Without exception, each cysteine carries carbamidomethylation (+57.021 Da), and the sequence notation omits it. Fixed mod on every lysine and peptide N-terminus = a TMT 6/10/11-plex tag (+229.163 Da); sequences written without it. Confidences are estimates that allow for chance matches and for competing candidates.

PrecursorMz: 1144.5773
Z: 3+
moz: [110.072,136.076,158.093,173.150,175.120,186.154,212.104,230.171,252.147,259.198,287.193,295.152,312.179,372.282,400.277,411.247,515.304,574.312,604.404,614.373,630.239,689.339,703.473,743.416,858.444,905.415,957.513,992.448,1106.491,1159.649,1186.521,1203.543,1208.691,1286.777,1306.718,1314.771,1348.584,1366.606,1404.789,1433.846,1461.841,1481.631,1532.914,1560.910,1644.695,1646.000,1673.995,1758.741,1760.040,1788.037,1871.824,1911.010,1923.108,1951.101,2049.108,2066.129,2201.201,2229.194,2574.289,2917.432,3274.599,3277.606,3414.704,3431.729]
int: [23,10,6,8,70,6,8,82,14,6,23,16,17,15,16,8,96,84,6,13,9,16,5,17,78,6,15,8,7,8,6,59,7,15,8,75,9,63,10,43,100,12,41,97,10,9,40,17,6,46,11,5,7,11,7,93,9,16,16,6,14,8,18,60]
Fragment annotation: 175.12 [y1] | 312.18 [y2] | 411.25 [y3] | 574.31 [y4] | 689.34 [y5] | 905.42 [y7] | 992.45 [y8] | 1106.49 [y9] | 1203.54 [y10] | 1366.61 [y11] | 1481.63 [y12] | 1644.70 [y13] | 1758.74 [y14] | 1871.82 [y15] | 2574.29 [y19] | 2917.43 [y22] | 287.19 [b1] | 400.28 [b2] | 515.30 [b3] | 614.37 [b4] | 743.42 [b5] | 858.44 [b6] | 957.51 [b7] | 1314.77 [b8] | 1461.84 [b9] | 1560.91 [b10] | 1674.00 [b11] | 1788.04 [b12] | 1951.10 [b13] | 2066.13 [b14] | 2229.19 [b15] | 158.09 [y1-NH3] | 295.15 [y2-NH3] | 1186.52 [y10-NH3] | 1348.58 [y11-H2O] | 2049.11 [b14-NH3] | 259.20 [a1] | 372.28 [a2] | 1286.78 [a8] | 1433.85 [a9] | 1532.91 [a10] | 1646.00 [a11] | 1760.04 [a12] | 1923.11 [a13] | 2201.20 [a15] | 3431.73 [precursor] | 212.10 [int. PN] | 604.40 [int. VKF] | 630.24 [int. PNSSED] | 703.47 [int. VKFV] | 110.07 [imm H] | 136.08 [imm Y] | 230.17 [whole tag]
Call: GLDVEDVKFVINYDYPNSSEDYVHR
Conf.: very strong
Formula: C149[13C]8H233N35[15N]2O49; Error: +0.4 ppm; Bond coverage: 23 of 24; Taxon: Homo sapiens; Residues the ladder does not order: S19-E20

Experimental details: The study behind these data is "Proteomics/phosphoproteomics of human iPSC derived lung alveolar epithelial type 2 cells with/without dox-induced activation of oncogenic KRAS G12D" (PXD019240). The sample material stems from Homo sapiens. Sample details: strain: iPSC line with NKX2-1 GFP and SFTPC tdTomato reporters; material: iPSC-derived alveolar epithelial type 2 cells; genotype: doxycycline-inducible KRAS G12D in AAVS1; extract: whole proteome; tmt mix: doxycycline vs vehicle. Enzymatic digestion was performed using trypsin. Mass spectrometer used: Q Exactive HF-X. Fragments with a clear isotope pattern were recalculated as singly charged ions.